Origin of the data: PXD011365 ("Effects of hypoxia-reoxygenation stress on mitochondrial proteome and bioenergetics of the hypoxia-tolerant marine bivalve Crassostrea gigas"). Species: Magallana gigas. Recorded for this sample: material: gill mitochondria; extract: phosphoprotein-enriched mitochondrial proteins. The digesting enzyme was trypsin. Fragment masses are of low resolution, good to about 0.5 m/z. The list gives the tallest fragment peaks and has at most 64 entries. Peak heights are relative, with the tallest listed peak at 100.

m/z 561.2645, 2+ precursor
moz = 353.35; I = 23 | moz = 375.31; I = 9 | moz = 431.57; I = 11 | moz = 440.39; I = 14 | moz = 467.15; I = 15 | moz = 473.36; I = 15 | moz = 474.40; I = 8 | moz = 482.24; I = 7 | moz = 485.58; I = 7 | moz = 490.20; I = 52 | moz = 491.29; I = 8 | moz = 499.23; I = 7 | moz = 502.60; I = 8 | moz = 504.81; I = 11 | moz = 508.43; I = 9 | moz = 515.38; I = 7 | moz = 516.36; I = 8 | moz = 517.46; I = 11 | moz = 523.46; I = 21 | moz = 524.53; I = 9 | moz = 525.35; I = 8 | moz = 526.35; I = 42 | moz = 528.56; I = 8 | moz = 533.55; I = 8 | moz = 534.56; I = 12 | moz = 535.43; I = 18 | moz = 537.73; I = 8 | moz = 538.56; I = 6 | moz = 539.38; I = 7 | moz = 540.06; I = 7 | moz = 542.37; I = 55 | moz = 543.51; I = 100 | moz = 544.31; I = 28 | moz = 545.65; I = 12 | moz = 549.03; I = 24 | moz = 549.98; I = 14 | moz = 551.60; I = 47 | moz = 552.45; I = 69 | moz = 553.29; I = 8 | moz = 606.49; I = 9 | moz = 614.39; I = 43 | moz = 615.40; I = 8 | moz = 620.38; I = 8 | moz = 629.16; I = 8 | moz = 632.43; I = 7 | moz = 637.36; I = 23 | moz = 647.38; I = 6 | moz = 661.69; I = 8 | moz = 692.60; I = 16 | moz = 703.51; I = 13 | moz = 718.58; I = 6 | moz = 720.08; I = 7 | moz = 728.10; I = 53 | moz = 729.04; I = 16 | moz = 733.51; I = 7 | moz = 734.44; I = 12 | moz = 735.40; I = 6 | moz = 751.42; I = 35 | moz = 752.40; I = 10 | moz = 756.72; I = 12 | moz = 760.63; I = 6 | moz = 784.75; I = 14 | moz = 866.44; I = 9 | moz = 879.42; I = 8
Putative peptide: ELQNFDNNK
Probability: 99%
Formula: C47H72N14O18
Intensity explained: 29%
Bonds covered: 5 of 8
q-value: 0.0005
Measured neutral mass: 1120.514 Da
Order taken from the database: E1-L2, N7-K9
Fragment assignments: y3 375.31, y4 490.20, y5 637.36, y6 751.42, y7 879.42, y7 2+ 440.39, b5 632.43, y5-NH3 620.38, y6-H2O 733.51, b3-H2O 353.35, b5-H2O 614.39, precursor-H2O 2+ 552.45, y4 13C 491.29, y6 13C 752.40